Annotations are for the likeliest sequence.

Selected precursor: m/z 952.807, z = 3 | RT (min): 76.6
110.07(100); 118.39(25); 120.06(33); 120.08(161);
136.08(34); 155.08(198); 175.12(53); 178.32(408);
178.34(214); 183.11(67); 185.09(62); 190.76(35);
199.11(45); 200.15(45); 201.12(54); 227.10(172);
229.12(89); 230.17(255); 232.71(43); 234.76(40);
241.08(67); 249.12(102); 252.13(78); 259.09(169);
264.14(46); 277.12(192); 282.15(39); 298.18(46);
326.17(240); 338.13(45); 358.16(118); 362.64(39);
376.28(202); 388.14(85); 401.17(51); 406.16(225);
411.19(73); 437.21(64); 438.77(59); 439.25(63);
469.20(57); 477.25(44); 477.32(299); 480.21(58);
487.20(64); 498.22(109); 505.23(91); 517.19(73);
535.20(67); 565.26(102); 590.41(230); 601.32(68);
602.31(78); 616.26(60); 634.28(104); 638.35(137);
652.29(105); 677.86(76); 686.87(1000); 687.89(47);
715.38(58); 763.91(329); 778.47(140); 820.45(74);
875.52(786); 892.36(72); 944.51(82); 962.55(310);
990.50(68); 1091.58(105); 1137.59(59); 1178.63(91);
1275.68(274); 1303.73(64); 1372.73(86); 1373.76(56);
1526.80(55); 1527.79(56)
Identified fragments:
- 376.28: y(1)
- 477.32: y(2)
- 590.41: y(3)
- 778.47: y(5)
- 875.52: y(6)
- 962.55: y(7)
- 1091.58: y(8)
- 1178.63: y(9)
- 1275.68: y(10)
- 638.35: y(10)++
- 1372.73: y(11)
- 686.87: y(11)++
- 715.38: y(12)++
- 1526.80: y(13)
- 763.91: y(13)++
- 820.45: y(14)++
- 277.12: b(2)
- 406.16: b(3)
- 505.23: b(4)
- 892.36: b(7)
- 677.86: y(11)-H2O++
- 616.26: b(5)-H2O
- 249.12: a(2)
- 155.08: internal-PG
- 185.09: internal-PS
- 199.11: internal-EP-CO
- 201.12: internal-EV-CO
- 227.10: internal-EP
- 229.12: internal-EV
- 241.08: internal-EE-H2O
- 252.13: internal-PGP
- 259.09: internal-EE
- 264.14: internal-PPS-H2O
- 282.15: internal-PPS
- 326.17: internal-PEV
- 358.16: internal-EEV
- 401.17: internal-PSES
- 411.19: internal-PPSE
- 439.25: internal-PEVI
- 487.20: internal-EEVE
- 498.22: internal-PPSES
- 565.26: internal-PGPPSE
- 120.08: imm. F
- 230.17: whole tag
- 1527.79: y(13) M+1
Putative peptide: FEEVEEEPEVIPGPPSESPGMLTK[+229.1629] - 99%
Molecular formula: C124[13C]4H199N26[15N]O44S
Monoisotopic mass: 2855.3989 Da
Intensity explained: 75%
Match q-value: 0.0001
Source protein: U4/U6 small nuclear ribonucleoprotein Prp3 (PRPF3, O43395)
Position in protein: 116-139
Species: Homo sapiens
Observed mass: 2855.399 Da
Residues the ladder does not order: F1-E2, P8-V10, G20-M21

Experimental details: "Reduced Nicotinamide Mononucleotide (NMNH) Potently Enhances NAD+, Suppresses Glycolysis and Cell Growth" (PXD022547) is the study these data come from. Taxon: Homo sapiens. Conditions of this sample: material: cultured cells. Proteolysis was carried out with trypsin. Fragment spectra were generated by HCD and measured on Orbitrap Fusion Lumos.